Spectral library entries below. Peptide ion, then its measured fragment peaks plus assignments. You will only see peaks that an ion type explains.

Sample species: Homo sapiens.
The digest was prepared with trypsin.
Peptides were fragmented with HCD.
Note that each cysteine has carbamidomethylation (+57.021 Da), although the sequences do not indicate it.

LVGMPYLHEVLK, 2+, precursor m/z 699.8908
(102.06, 5%) [immonium E];
(104.05, 8%) [immonium M];
(110.07, 18%) [immonium H];
(129.10, 16%) [y1-H2O];
(130.09, 9%) [y1-NH3];
(136.08, 17%) [immonium Y];
(147.11, 27%) [y1];
(157.10, 3%) [internal VG];
(185.16, 62%) [a2];
(213.16, 28%) [b2];
(233.13, 4%) [internal PY-CO];
(260.20, 7%) [y2];
(261.12, 5%) [internal PY];
(270.18, 85%) [b3];
(499.79, 12%) [y8++];
(625.37, 16%) [y5];
(640.31, 13%) [internal PYLHE];
(998.57, 100%) [y8];
(1129.62, 4%) [y9];
(1186.63, 54%) [y10]
Estimated probability: 0.99